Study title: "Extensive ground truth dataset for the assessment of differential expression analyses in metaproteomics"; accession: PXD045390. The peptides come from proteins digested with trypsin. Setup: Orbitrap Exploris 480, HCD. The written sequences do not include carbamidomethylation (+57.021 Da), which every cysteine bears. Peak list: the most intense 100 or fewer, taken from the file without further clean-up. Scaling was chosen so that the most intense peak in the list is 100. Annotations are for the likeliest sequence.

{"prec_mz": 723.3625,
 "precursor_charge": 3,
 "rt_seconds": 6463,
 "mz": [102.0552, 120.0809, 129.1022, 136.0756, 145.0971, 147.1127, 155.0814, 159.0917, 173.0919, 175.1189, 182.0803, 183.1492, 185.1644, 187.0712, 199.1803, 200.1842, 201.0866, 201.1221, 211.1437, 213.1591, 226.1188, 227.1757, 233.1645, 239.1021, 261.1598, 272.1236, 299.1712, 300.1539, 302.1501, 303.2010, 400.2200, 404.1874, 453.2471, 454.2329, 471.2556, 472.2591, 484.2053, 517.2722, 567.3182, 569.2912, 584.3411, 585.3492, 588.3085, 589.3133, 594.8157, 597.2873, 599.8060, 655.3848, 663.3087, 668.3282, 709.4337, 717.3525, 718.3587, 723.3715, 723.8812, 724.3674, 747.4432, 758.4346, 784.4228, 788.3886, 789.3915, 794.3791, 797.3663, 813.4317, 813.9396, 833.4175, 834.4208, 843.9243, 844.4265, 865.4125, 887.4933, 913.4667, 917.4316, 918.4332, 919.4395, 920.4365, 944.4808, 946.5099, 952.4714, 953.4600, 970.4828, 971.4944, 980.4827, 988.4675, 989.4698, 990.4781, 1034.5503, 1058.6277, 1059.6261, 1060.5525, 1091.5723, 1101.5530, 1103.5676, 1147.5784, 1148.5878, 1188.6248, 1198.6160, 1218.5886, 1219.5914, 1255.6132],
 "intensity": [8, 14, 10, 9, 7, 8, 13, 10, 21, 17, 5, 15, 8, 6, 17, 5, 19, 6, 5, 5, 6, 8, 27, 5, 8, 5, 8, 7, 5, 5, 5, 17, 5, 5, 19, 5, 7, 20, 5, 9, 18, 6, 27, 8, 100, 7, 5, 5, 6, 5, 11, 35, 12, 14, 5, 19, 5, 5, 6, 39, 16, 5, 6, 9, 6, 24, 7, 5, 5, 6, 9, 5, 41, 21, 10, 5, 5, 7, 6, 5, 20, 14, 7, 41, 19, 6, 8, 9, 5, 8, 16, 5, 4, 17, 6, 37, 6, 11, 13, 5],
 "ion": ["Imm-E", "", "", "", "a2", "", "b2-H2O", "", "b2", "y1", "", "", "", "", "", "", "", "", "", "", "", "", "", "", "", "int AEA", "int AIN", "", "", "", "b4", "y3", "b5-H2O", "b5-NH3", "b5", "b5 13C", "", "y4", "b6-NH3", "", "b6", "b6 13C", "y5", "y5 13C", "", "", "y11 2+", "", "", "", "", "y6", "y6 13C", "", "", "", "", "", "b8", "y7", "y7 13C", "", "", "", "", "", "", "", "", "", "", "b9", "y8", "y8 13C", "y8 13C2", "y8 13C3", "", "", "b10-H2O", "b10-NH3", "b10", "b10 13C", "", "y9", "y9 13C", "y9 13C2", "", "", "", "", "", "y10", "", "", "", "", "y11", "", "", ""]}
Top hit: TAINAIAEEGPIAEAEALNDR (0.99)
Mods: none
Calculated monoisotopic mass: 2167.0757 Da
Precursor error: -4.6 ppm
Intensity explained: 45%
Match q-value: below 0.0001
Neutral mass: 2167.066 Da
Likely co-fragmented peptide: DAISNLGLMEEVR, 2+, precursor 723.87. Ions: b2 187.0712, b3 300.1539, y5 663.3087, y7 833.4175, y10 1147.5784